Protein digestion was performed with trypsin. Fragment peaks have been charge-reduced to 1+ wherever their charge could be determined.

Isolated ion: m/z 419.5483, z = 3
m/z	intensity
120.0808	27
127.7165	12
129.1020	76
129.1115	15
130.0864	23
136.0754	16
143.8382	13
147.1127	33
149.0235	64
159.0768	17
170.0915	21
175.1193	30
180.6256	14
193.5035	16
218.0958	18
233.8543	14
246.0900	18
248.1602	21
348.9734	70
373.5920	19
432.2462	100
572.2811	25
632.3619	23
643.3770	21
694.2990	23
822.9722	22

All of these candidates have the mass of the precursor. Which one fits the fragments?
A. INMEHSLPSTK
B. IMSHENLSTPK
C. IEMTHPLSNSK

It's A: INMEHSLPSTK. Matched fragment ions of the b and y series: 5 for A, 3 for B and 2 for C.

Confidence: 99%
Identified fragments:
- 129.1020: y1-H2O
- 130.0864: y1-NH3
- 147.1127: y1
- 248.1602: y2
- 432.2462: y4
- 572.2811: y10++
- 632.3619: y6
- 694.2990: b6-H2O